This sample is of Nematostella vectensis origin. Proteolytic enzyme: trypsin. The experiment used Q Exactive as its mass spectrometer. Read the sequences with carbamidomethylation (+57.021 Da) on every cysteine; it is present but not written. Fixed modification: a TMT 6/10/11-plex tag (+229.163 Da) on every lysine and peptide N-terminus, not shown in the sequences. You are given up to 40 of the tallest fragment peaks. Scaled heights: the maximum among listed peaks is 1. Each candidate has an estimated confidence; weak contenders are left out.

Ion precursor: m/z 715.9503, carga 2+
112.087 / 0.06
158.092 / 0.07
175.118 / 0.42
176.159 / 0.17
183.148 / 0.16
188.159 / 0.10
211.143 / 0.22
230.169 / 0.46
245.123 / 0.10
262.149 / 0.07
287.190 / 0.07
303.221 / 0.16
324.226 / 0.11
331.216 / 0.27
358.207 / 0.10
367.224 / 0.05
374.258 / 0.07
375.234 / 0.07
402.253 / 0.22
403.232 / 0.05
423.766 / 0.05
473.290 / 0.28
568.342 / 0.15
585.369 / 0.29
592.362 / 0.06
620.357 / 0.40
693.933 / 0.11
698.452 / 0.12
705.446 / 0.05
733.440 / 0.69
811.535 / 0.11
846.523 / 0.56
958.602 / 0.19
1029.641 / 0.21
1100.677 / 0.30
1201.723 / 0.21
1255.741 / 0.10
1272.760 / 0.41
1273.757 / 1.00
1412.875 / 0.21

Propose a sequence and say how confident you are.
1) TAAFLIPILSR | 99%

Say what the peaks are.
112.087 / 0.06 [imm R-NH3]
158.092 / 0.07 [y1-NH3]
175.118 / 0.42 [y1]
176.159 / 0.17 [?]
183.148 / 0.16 [int. IP-CO]
188.159 / 0.10 [?]
211.143 / 0.22 [int. IP]
230.169 / 0.46 [tag ion]
245.123 / 0.10 [y2-NH3]
262.149 / 0.07 [y2]
287.190 / 0.07 [?]
303.221 / 0.16 [a1]
324.226 / 0.11 [int. LIP]
331.216 / 0.27 [b1]
358.207 / 0.10 [y3-NH3]
367.224 / 0.05 [?]
374.258 / 0.07 [a2]
375.234 / 0.07 [y3]
402.253 / 0.22 [b2]
403.232 / 0.05 [int. AAFL]
423.766 / 0.05 [?]
473.290 / 0.28 [b3]
568.342 / 0.15 [y5-NH3]
585.369 / 0.29 [y5]
592.362 / 0.06 [a4]
620.357 / 0.40 [b4]
693.933 / 0.11 [?]
698.452 / 0.12 [y6]
705.446 / 0.05 [a5]
733.440 / 0.69 [b5]
811.535 / 0.11 [y7]
846.523 / 0.56 [b6]
958.602 / 0.19 [y8]
1029.641 / 0.21 [y9]
1100.677 / 0.30 [y10]
1201.723 / 0.21 [?]
1255.741 / 0.10 [?]
1272.760 / 0.41 [?]
1273.757 / 1.00 [?]
1412.875 / 0.21 [?]